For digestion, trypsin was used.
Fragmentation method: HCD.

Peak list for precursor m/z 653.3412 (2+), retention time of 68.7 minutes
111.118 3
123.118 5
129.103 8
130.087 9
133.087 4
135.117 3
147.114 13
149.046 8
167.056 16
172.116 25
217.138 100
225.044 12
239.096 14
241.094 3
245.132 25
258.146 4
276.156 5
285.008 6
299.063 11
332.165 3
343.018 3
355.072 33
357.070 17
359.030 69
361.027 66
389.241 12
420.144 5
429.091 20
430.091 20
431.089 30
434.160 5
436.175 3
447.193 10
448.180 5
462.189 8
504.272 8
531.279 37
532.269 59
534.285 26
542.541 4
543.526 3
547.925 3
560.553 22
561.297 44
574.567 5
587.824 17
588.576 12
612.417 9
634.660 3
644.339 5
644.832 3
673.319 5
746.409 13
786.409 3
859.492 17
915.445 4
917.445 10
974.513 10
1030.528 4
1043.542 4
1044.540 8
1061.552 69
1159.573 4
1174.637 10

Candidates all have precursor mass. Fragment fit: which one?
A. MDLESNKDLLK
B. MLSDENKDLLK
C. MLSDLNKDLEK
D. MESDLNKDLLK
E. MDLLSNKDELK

Which one? C, MLSDLNKDLEK.

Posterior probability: 99%
Peak assignments:
147.114	y1 +K
276.156	y2 +E
389.241	y3 +L
504.272	y4 +D
746.409	y6 +NK
859.492	y7 +L
974.513	y8 +D
1061.552	y9 +S
531.279	y9(2+)
1174.637	y10 +L
587.824	y10(2+)
245.132	b2 +ML
332.165	b3 +S
447.193	b4 +D
917.445	b8
1030.528	b9 +L
1159.573	b10 +E
129.103	y1-H2O
130.087	y1-NH3
258.146	y2-H2O
1043.542	y9-H2O
217.138	a2
644.339	precursor-H2O(2+)
644.832	precursor-NH3(2+)